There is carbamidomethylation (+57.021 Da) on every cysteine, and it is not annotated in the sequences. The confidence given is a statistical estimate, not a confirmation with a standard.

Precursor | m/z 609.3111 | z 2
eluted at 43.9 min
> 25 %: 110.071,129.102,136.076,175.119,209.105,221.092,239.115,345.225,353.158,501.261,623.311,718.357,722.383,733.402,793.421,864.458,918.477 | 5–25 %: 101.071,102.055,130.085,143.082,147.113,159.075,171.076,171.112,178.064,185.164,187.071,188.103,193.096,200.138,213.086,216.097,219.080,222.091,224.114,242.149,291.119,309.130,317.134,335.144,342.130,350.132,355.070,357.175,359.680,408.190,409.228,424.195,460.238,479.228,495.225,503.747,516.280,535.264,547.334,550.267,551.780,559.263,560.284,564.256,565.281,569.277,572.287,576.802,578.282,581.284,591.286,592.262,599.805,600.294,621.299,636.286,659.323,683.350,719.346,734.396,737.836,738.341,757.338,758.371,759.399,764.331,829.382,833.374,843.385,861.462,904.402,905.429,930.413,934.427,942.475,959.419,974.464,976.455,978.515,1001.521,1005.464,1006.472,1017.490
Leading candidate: NTHAAVYDGLR selected as M+1
Estimated probability: 90%
Next best: VAAAM[+15.9949]VSYPHR, probability 5%
Different peptides fit this precursor.
Calculated mass: 1215.5996 Da | Matched intensity: 40% | Bond coverage: 8 of 10
Peak labels, taking the likeliest candidate: Imm-H (110.071) | Imm-Y (136.076) | y(1) (175.119) | a(2) (188.103) | b(2) (216.097) | b(5)-H2O²⁺ (239.115) | int. AAV (242.149) | b(3)-H2O (335.144) | y(3) (345.225) | b(3) (353.158) | b(4) (424.195) | b(5) (495.225) | y(9)²⁺ (501.261) | y(10)²⁺ (551.780) | precursor-H2O²⁺ (599.805) | precursor-NH3²⁺ (600.294) | y(5) (623.311) | y(6) (722.383) | y(7) (793.421) | y(8) (864.458) | y(9) (1001.521)
Likely interfering peptide: YGEPDEKATDPAAACTK, 3+, precursor 608.61. Ions: y(1) (147.113) | b(2) (221.092) | b(3) (350.132) | y(3) (408.190) | y(4) (479.228) | y(5) (550.267) | y(6) (621.299) | y(7) (718.357) | y(9) (934.427) | y(10) (1005.464)

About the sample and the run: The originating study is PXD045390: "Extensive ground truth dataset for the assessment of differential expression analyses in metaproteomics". The proteins underwent trypsin digestion. Fragment spectra were generated by HCD and measured on Orbitrap Exploris 480.